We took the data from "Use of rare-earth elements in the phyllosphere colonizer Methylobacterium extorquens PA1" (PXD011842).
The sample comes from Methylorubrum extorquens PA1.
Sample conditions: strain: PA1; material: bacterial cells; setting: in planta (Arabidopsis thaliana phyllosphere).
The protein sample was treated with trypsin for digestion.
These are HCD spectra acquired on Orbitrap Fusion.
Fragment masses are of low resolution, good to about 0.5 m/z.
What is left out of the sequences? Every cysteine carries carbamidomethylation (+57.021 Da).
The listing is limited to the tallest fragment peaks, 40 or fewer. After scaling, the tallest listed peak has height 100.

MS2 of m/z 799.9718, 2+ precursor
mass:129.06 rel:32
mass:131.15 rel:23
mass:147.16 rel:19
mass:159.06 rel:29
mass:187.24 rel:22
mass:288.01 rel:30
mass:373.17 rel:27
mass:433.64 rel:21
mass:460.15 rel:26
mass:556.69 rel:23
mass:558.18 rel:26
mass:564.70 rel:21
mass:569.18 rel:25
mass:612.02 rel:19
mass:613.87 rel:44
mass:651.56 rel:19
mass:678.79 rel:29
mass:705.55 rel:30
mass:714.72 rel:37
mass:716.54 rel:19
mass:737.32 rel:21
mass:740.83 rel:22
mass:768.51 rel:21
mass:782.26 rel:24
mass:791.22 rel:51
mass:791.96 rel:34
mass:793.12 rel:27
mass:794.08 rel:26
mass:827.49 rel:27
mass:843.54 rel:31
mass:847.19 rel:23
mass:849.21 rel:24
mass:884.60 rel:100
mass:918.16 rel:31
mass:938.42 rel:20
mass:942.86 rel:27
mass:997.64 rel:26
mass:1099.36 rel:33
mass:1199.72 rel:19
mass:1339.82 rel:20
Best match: GLTKEQVIEEVLLK (confidence 99%)
Formula: C72H127N17O23
Calculated monoisotopic mass: 1597.9291 Da
Precursor mass error: -0.0 ppm
Backbone bonds with an ion: 6 of 13
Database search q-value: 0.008
Precursor neutral mass: 1597.929 Da
Peak labels: y1-18 129.06, y1 147.16, y3 373.17, b11(2+) 613.87, y12(2+) 714.72, prec-18(2+) 791.22, prec-17(2+) 791.96, y7 843.54, y10 1199.72, b12 1339.82